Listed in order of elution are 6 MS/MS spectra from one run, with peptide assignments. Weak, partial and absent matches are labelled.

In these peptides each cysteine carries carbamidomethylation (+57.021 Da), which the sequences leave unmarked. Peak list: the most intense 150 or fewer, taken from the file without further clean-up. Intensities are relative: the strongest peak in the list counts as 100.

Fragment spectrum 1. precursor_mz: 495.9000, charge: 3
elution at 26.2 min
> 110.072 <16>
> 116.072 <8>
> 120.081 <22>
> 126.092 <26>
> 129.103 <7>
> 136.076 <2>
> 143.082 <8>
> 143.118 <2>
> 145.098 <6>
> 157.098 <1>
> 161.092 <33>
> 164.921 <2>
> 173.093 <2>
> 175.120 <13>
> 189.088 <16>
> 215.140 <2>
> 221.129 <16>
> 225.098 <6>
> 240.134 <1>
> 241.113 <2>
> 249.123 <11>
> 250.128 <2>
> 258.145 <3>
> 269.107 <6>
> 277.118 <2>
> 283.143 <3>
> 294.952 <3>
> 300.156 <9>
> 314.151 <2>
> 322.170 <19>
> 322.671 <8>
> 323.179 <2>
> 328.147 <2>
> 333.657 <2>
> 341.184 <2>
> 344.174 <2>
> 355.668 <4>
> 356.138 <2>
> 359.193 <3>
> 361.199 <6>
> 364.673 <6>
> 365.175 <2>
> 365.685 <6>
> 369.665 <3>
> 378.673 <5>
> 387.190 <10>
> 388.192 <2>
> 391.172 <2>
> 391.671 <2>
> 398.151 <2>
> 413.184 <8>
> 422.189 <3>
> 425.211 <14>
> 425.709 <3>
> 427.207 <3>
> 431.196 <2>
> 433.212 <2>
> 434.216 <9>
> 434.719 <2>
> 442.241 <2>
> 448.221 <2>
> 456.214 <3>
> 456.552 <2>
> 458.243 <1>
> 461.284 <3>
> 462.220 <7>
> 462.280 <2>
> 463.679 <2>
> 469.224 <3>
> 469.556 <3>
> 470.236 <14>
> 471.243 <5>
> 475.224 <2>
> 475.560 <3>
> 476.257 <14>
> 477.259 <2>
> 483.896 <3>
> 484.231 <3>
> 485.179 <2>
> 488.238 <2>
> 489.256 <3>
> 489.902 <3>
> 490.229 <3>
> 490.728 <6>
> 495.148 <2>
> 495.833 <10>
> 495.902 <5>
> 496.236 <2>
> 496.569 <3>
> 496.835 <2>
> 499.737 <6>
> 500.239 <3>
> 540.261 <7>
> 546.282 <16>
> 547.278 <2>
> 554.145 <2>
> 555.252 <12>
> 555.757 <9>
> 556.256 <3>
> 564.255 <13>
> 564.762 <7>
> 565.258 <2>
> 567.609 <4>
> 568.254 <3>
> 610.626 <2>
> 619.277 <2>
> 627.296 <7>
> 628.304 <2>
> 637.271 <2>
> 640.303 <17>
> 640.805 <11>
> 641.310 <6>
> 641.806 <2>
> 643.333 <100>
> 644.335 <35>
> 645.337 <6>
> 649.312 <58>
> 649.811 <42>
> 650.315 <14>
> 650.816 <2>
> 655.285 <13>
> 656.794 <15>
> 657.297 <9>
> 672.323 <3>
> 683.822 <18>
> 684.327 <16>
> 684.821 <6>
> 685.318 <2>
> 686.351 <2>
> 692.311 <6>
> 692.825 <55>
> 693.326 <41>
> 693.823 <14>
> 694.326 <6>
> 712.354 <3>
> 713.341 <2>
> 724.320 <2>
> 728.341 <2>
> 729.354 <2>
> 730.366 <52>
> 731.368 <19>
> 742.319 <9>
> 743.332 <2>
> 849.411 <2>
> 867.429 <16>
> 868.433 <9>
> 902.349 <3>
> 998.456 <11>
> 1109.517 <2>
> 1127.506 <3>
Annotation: 175.120 = y1 | 361.199 = y2 | 489.256 = y3 | 546.282 = y4 | 643.333 = y5 | 322.170 = y5++ | 730.366 = y6 | 365.685 = y6++ | 867.429 = y7 | 434.216 = y7++ | 998.456 = y8 | 499.737 = y8++ | 1127.506 = y9 | 564.255 = y9++ | 649.312 = y10++ | 433.212 = y10+++ | 692.825 = y11++ | 462.220 = y11+++ | 189.088 = b2 | 359.193 = b3 | 488.238 = b4 | 619.277 = b5 | 378.673 = b6++ | 422.189 = b7++ | 344.174 = y2-NH3 | 712.354 = y6-H2O | 713.341 = y6-NH3 | 849.411 = y7-H2O | 425.211 = y7-H2O++ | 490.728 = y8-H2O++ | 555.252 = y9-H2O++ | 640.303 = y10-H2O++ | 683.822 = y11-H2O++ | 341.184 = b3-H2O | 369.665 = b6-H2O++ | 413.184 = b7-H2O++ | 161.092 = a2 | 489.902 = precursor-H2O+++ | 490.229 = precursor-NH3+++ | 495.902 = precursor+++ | 225.098 = internal HS | 240.134 = internal SK[Acetyl]-H2O | 241.113 = internal MH-CO | 258.145 = internal SK[Acetyl] | 269.107 = internal MH | 283.143 = internal PGQ | 300.156 = internal K[Acetyl]E | 356.138 = internal MHS | 387.190 = internal SK[Acetyl]E | 398.151 = internal EMH | 431.196 = internal K[Acetyl]EM | 469.224 = internal PGQW | 568.254 = internal K[Acetyl]EMH | 110.072 = H immonium | 126.092 = K(ac)-NH3 immonium | 143.118 = K(ac) immonium | 322.671 = y5++ 13C | 388.192 = internal SK[Acetyl]E 13C | 425.709 = y7-H2O++ 13C | 434.719 = y7++ 13C | 496.236 = precursor+++ 13C | 496.569 = precursor+++ 13C2 | 500.239 = y8++ 13C | 555.757 = y9-H2O++ 13C | 556.256 = y9-H2O++ 13C2 | 564.762 = y9++ 13C | 640.805 = y10-H2O++ 13C | 641.310 = y10-H2O++ 13C2 | 641.806 = y10-H2O++ 13C3 | 644.335 = y5 13C | 645.337 = y5 13C2 | 649.811 = y10++ 13C | 650.315 = y10++ 13C2 | 650.816 = y10++ 13C3 | 684.327 = y11-H2O++ 13C | 693.326 = y11++ 13C | 693.823 = y11++ 13C2 | 694.326 = y11++ 13C3 | 731.368 = y6 13C | 868.433 = y7 13C
Putative peptide: TSK[Acetyl]EMHSPGQWR 0.60 or [Acetyl]-TSKEMHSPGQWR 0.35
Taxon: Homo sapiens

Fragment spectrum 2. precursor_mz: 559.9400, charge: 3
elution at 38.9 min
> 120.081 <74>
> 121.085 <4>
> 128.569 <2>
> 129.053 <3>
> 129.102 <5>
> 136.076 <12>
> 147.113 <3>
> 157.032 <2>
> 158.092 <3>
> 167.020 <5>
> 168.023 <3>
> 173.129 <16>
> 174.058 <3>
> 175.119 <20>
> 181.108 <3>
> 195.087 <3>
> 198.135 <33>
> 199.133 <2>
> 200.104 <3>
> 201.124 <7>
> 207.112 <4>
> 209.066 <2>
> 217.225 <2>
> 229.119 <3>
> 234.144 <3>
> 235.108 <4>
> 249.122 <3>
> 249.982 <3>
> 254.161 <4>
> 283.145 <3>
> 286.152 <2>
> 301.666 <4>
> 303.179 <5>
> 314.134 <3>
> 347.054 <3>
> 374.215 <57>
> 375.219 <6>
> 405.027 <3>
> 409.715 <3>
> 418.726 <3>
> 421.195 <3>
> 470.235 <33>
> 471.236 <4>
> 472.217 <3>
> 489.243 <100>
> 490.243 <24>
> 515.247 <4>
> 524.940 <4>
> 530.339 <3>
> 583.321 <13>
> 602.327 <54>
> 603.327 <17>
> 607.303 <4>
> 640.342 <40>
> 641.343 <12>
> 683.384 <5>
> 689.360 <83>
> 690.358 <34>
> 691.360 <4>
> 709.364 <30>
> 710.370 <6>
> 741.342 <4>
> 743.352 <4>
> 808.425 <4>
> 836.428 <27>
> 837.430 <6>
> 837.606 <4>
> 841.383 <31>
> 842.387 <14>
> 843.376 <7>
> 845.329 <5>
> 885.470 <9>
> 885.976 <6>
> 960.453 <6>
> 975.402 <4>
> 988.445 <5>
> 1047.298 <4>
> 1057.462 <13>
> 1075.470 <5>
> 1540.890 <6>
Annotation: 175.119 = y1 | 303.179 = y2 | 374.215 = y3 | 489.243 = y4 | 602.327 = y5 | 301.666 = y5++ | 689.360 = y6 | 836.428 = y7 | 158.092 = y1-NH3 | 286.152 = y2-NH3 | 472.217 = y4-NH3 | 409.715 = y7-H2O++ | 743.352 = b13-H2O++ | 173.129 = internal SL-CO | 200.104 = internal AQ | 201.124 = internal SL | 207.112 = internal FS-CO | 229.119 = internal LD | 235.108 = internal FS | 314.134 = internal PSE | 120.081 = F immonium | 121.085 = F immonium 13C | 375.219 = y3 13C | 490.243 = y4 13C | 603.327 = y5 13C | 690.358 = y6 13C | 691.360 = y6 13C2 | 837.430 = y7 13C
Putative peptide: [Acetyl]-RPSELGCFSLDAQR 0.99
PTMs: acetylation on the N-terminus | Taxon: Homo sapiens | Order not shown by the fragments: R1-C7

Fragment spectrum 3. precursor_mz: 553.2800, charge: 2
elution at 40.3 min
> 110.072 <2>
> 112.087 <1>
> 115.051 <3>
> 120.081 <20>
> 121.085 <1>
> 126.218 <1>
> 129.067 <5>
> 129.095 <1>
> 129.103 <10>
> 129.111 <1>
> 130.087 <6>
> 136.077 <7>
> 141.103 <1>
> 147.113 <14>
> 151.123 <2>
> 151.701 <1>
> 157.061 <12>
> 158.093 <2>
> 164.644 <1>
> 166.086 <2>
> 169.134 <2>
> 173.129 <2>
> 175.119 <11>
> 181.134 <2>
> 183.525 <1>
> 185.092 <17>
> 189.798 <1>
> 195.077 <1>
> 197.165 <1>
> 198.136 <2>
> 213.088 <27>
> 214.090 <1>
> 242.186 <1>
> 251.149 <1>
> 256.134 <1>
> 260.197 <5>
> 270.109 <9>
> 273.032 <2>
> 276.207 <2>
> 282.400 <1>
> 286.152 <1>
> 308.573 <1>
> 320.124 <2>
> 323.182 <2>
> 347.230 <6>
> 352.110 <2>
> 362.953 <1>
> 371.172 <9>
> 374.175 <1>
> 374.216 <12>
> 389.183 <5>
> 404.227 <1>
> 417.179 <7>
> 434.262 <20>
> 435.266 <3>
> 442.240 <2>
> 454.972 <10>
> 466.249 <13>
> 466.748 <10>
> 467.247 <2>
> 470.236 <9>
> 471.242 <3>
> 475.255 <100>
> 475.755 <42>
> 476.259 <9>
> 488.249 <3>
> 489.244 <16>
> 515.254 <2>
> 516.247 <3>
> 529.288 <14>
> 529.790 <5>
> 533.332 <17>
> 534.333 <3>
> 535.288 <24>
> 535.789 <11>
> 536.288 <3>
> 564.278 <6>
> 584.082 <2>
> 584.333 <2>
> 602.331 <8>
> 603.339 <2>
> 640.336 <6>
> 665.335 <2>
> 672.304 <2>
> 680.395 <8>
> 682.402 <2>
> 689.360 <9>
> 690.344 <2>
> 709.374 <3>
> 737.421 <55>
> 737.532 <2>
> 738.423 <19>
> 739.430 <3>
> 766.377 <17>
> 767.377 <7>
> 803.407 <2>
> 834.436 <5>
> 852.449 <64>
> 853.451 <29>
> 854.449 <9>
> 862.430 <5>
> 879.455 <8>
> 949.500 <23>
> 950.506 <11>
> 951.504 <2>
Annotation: 147.113 = y1 | 260.197 = y2 | 347.230 = y3 | 434.262 = y4 | 533.332 = y5 | 680.395 = y6 | 737.421 = y7 | 852.449 = y8 | 949.500 = y9 | 475.255 = y9++ | 157.061 = b1 | 672.304 = b6 | 129.103 = y1-H2O | 130.087 = y1-NH3 | 242.186 = y2-H2O | 834.436 = y8-H2O | 466.249 = y9-H2O++ | 129.067 = a1 | 185.092 = internal PD-CO | 213.088 = internal PD | 270.109 = internal PDG | 320.124 = internal DGF | 417.179 = internal PDGF | 516.247 = internal PDGFV | 120.081 = F immonium | 121.085 = F immonium 13C | 214.090 = internal PD 13C | 435.266 = y4 13C | 466.748 = y9-H2O++ 13C | 467.247 = y9-H2O++ 13C2 | 475.755 = y9++ 13C | 476.259 = y9++ 13C2 | 534.333 = y5 13C | 738.423 = y7 13C | 739.430 = y7 13C2 | 853.451 = y8 13C | 854.449 = y8 13C2 | 950.506 = y9 13C | 951.504 = y9 13C2
Putative peptide: [Acetyl]-NPDGFVSSLK 0.99
PTMs: acetylation on the N-terminus | Taxon: Homo sapiens | Order not shown by the fragments: none

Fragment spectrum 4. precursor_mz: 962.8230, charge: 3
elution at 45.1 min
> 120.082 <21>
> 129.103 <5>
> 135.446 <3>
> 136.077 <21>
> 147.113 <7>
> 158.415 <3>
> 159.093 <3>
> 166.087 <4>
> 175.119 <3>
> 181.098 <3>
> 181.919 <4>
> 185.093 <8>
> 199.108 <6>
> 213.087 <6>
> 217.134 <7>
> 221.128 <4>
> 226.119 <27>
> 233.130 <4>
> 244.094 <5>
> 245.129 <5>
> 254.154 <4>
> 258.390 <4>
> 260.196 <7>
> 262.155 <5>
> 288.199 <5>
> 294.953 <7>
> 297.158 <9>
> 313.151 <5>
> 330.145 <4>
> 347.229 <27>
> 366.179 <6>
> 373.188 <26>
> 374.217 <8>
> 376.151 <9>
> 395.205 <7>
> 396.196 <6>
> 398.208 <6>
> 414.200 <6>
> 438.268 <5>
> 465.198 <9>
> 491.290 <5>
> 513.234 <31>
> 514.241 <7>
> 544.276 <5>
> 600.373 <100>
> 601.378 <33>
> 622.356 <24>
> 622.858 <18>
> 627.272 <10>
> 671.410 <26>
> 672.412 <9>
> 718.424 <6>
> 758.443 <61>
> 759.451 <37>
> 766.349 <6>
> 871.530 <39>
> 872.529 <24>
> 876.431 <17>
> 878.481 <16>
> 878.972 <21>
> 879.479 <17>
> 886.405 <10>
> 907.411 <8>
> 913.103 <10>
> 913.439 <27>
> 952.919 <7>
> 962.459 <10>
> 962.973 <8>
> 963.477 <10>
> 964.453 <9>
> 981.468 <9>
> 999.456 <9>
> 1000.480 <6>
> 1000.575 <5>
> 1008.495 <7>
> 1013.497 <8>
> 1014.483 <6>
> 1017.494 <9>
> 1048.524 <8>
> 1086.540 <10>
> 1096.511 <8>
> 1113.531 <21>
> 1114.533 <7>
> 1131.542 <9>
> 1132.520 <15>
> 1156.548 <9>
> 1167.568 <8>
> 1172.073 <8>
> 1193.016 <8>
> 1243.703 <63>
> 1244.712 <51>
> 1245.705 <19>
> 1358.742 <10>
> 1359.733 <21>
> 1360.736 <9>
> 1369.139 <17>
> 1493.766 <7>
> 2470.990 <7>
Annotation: 147.113 = y1 | 260.196 = y2 | 347.229 = y3 | 600.373 = y6 | 671.410 = y7 | 758.443 = y8 | 871.530 = y9 | 1243.703 = y12 | 622.356 = y12++ | 1358.742 = y13 | 878.481 = y17++ | 1017.494 = b11 | 1131.542 = b12 | 129.103 = y1-H2O | 491.290 = y10-H2O++ | 226.119 = b3-H2O | 313.151 = b4-H2O | 886.405 = b10-H2O | 999.456 = b11-H2O | 1000.480 = b11-NH3 | 1113.531 = b12-H2O | 181.098 = internal PT-H2O | 185.093 = internal DP-CO | 199.108 = internal PT | 213.087 = internal DP | 217.134 = internal PF-CO | 244.094 = internal QD | 245.129 = internal PF | 373.188 = internal PFQ | 513.234 = internal PTAQD | 120.082 = F immonium | 514.241 = internal PTAQD 13C | 601.378 = y6 13C | 622.858 = y12++ 13C | 672.412 = y7 13C | 759.451 = y8 13C | 872.529 = y9 13C | 1114.533 = b12-H2O 13C | 1244.712 = y12 13C | 1245.705 = y12 13C2
Putative peptide: GSVSASEQGTLNPTAQDPFQLSAPGVSLK 0.90
PTMs: none | Taxon: Homo sapiens | Order not shown by the fragments: G1-L11, P13-Q16, P18-Q20, P24-V26

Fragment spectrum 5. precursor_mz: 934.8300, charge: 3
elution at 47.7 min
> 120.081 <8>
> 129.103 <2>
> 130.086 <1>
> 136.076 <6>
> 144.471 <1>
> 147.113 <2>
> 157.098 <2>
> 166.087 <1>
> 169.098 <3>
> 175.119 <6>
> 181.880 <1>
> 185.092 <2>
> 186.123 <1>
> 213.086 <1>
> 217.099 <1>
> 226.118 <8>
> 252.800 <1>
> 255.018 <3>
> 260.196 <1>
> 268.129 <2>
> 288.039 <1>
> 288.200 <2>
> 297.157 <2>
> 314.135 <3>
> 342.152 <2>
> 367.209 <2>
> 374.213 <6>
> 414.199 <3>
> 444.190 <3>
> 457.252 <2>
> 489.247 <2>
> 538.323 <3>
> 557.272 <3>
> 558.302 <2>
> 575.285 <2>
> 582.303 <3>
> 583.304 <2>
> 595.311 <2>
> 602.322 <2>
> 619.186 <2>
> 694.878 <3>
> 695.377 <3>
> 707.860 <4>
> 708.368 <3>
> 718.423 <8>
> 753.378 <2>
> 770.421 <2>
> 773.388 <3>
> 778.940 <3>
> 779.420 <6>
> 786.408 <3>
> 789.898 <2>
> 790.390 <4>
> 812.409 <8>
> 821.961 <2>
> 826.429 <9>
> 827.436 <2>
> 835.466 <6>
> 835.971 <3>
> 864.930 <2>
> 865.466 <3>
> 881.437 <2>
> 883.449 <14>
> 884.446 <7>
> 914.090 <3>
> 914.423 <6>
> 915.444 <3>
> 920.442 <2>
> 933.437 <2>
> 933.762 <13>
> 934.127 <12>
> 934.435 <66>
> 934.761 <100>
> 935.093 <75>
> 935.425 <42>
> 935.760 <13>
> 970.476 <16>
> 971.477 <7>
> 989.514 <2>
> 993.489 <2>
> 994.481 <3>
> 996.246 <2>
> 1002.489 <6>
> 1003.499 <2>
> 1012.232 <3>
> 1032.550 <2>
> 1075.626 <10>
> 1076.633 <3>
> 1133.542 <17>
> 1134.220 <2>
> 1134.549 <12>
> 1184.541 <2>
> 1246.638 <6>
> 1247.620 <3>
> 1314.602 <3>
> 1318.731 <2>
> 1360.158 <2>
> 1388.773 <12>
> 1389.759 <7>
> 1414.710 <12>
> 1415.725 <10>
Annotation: 175.119 = y1 | 582.303 = y4 | 826.429 = y6 | 883.449 = y7 | 970.476 = y8 | 1133.542 = y9 | 1246.638 = y10 | 1414.710 = y12 | 707.860 = y12++ | 1075.626 = b10 | 538.323 = b10++ | 1388.773 = b13 | 694.878 = b13++ | 778.940 = b15++ | 835.466 = b16++ | 226.118 = b2-H2O | 770.421 = b15-NH3++ | 157.098 = internal PS-CO | 169.098 = internal PA | 185.092 = internal PS | 213.086 = internal DP | 314.135 = internal PTD | 489.247 = internal PFPF | 595.311 = internal PTDPAL | 120.081 = F immonium | 136.076 = Y immonium | 583.304 = y4 13C | 695.377 = b13++ 13C | 708.368 = y12++ 13C | 827.436 = y6 13C | 835.971 = b16++ 13C | 884.446 = y7 13C | 971.477 = y8 13C | 1076.633 = b10 13C | 1134.549 = y9 13C | 1415.725 = y12 13C
Putative peptide: N[Deamidated]KLPRPAPSLPTDPALYSGPFPFYR 0.90
PTMs: deamidation on N1 | Taxon: Homo sapiens | Order not shown by the fragments: N1-L10, P11-D13, P14-A15, P20-F21, P22-Y24

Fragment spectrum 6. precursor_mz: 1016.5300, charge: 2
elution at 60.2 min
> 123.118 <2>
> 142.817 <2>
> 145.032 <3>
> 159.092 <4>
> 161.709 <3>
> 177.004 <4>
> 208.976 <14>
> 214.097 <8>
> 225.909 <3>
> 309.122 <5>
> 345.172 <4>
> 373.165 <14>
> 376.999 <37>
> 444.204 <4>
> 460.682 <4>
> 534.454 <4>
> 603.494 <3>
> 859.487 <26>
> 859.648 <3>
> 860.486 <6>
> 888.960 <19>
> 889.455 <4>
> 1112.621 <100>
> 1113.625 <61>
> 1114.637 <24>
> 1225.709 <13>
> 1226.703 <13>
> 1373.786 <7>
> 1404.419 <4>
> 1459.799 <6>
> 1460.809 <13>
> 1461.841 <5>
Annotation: 859.487 = y8 | 1112.621 = y11 | 1225.709 = y12 | 1459.799 = y14 | 373.165 = b2 | 444.204 = b3 | 345.172 = a2 | 159.092 = W immonium | 860.486 = y8 13C | 1113.625 = y11 13C | 1114.637 = y11 13C2 | 1226.703 = y12 13C | 1460.809 = y14 13C
Putative peptide: WWAQSFLPGVPNVVAGFR picked at isotope +1 0.55 or WWAQ[Deamidated]SFLPGVPNVVAGFR 0.35
Taxon: Homo sapiens

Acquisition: Species of origin: Homo sapiens. Enzyme used for proteolysis: trypsin. For these spectra the fragmentation method was HCD.